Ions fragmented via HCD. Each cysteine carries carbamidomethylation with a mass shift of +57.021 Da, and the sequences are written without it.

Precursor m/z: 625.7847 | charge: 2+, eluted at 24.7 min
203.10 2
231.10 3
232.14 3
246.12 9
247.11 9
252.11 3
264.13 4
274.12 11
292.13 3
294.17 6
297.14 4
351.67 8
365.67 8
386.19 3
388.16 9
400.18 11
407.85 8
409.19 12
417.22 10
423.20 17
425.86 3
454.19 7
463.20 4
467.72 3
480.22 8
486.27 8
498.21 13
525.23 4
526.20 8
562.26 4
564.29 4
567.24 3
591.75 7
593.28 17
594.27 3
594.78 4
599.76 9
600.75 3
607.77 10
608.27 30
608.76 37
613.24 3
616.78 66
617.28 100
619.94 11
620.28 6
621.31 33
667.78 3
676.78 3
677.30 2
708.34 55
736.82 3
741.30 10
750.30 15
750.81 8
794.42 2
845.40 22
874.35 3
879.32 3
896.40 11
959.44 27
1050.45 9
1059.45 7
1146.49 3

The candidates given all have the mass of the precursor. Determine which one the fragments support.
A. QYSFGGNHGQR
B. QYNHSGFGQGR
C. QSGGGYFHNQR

B - QYNHSGFGQGR.

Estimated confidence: very strong
Fragment ions:
  232.14 y2
  252.11 internal NH
  264.13 a2
  274.12 b2-H2O
  292.13 b2
  388.16 b3-H2O
  417.22 y4
  423.20 y8 2+
  480.22 y9 2+
  526.20 b4-NH3
  564.29 y5
  613.24 b5-NH3
  616.78 precursor-H2O 2+
  617.28 precursor-NH3 2+
  621.31 y6
  708.34 y7
  845.40 y8
  874.35 b8-NH3
  959.44 y9